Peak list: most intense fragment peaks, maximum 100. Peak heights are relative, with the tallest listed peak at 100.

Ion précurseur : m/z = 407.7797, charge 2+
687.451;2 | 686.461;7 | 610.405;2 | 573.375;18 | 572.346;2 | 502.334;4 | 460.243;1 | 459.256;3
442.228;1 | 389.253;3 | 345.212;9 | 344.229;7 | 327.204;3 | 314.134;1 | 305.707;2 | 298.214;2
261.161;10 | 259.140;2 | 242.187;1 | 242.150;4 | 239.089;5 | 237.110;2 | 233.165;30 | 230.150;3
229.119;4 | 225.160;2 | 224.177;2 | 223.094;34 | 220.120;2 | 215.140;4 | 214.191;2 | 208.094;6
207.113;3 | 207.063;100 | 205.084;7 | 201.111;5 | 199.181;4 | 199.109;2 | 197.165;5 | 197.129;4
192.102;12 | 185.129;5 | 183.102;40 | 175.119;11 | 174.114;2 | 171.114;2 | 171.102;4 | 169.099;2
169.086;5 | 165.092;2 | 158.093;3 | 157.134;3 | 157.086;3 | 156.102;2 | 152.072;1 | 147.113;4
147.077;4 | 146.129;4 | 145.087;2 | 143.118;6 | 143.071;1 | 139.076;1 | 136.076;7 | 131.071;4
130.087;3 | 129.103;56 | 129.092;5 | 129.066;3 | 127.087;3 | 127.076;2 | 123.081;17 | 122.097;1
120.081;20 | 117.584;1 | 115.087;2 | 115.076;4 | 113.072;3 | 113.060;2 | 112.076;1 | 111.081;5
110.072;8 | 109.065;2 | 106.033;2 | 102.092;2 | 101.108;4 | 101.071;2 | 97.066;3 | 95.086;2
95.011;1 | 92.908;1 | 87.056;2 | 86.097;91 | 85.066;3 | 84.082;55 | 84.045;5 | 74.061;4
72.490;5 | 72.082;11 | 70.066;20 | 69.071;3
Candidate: KLALLTR
Assignment confidence: 99%
Could also be: none close
Modifications: none; Molecular formula: C37H71N11O9; Monoisotopic mass: 813.5436 Da; Precursor error: +1.5 ppm; Share of listed intensity explained: 26%; Bonds covered: 5 of 6; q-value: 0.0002; From protein: S-methyl-5'-thioadenosine phosphorylase (mtnP, A0A0K2GHH8); Protein positions: 283-289; Neutral mass: 813.545 Da
Assigned peaks: imm. T at 74.061, imm. K-NH3 at 84.082, imm. L/I at 86.097, a1+ at 101.108, y1-NH3+ at 158.093, y1+ at 175.119, a2+ at 214.191, b2-H2O+ at 224.177, b2-NH3+ at 225.160, b2+ at 242.187, y2-NH3+ at 259.140, y3+ at 389.253, y4+ at 502.334, y5+ at 573.375, y6+ at 686.461

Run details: Source organism: Nitrospira moscoviensis. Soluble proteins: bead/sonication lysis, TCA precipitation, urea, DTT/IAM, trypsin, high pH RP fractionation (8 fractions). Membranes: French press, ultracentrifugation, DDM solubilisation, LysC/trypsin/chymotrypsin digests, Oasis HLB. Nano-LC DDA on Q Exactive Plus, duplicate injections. Experimental condition: strain: M-1; genome: NZ_CP011801.1; material: cells; medium: NOB mineral salts medium with nitrite; setting: membrane bioreactor, steady state; extract: membrane protein fraction (DDM solubilised). The enzyme used for digestion was trypsin.